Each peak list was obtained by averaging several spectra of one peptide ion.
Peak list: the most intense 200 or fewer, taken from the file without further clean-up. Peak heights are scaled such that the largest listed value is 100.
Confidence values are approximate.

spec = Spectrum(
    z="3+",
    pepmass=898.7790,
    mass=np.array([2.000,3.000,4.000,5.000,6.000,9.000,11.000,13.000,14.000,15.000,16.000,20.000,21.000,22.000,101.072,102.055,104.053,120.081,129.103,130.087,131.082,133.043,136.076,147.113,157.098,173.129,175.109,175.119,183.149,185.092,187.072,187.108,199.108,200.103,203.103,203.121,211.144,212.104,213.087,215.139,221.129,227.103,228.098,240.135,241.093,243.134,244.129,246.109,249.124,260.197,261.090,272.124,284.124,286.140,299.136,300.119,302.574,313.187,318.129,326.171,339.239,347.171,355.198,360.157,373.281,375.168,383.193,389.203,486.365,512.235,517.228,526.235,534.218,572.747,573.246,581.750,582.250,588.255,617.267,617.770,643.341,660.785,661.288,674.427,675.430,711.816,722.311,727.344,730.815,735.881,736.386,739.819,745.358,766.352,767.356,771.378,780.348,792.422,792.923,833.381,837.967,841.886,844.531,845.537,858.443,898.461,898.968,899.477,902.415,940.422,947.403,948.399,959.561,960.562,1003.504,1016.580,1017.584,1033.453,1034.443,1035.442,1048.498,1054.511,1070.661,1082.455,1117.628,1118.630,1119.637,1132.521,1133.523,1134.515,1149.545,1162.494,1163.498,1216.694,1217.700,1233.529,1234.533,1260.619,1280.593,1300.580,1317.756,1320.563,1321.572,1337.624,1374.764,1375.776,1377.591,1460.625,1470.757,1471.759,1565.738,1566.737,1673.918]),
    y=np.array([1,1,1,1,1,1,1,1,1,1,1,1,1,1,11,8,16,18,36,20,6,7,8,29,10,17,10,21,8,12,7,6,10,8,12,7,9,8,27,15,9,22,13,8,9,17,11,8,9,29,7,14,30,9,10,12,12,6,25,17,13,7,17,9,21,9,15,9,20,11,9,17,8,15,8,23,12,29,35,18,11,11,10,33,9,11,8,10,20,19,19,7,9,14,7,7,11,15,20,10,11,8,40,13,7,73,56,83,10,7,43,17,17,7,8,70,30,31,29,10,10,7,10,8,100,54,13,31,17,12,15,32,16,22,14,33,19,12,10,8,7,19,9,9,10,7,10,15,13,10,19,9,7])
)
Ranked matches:
1. DGVC[Carbamidomethyl]RPFDSQASGTVTGDGLGMLLLK (99%)
Calculated monoisotopic mass: 2693.3153 Da; Share of listed intensity explained: 50%; Residues the ladder does not order: D1-V3, C4-R5, P6-D8, G19-L20, G21-M22
Peak annotations: 1117.628 (y11) | 1016.580 (y10) | 1118.630 (y11 isotope) | 947.403 (b8) | 844.531 (y8) | 129.103 (y1-H2O) | 617.267 (b11++) | 1233.529 (b11) | 674.427 (y6) | 1162.494 (b10) | 1017.584 (y10 isotope) | 588.255 (b5) | 1034.443 (b9) | 260.197 (y2) | 147.113 (y1) | 581.750 (b10++) | 1216.694 (y12) | 373.281 (y3) | 130.087 (y1-NH3) | 486.365 (y4) | 730.815 (b14-H2O++) | 1320.563 (b12) | 1234.533 (b11 isotope) | 617.770 (b11++ isotope) | 120.081 (Imm-F) | 948.399 (b8 isotope) | 959.561 (y9) | 1163.498 (b10 isotope) | 104.053 (Imm-M) | 572.747 (b10-H2O++) | 1460.625 (b14-H2O) | 1217.700 (y12 isotope) | 272.124 (b3) | 228.098 (int. SGT-H2O) | 845.537 (y8 isotope) | 1119.637 (y11 2nd isotope) | 582.250 (b10++ isotope) | 660.785 (b12++) | 244.129 (a3) | 101.072 (Imm-Q) | 780.348 (b15-H2O++) | 157.098 (int. GV) | 1035.442 (b9 isotope) | 661.288 (b12++ isotope) | 1377.591 (b13) | 1374.764 (y14) | 675.430 (y6 isotope) | 1321.572 (b12 isotope) | 360.157 (int. PFD) | 286.140 (int. DGL) | 200.103 (int. QA) | 573.246 (b10-H2O++ isotope) | 246.109 (int. SGT) | 1375.776 (y14 isotope) | 133.043 (Imm-C(cam)) | 1317.756 (y13) | 960.562 (y9 isotope) | 739.819 (b14++)

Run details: The analysed material came from Escherichia coli. Dissociation method: HCD.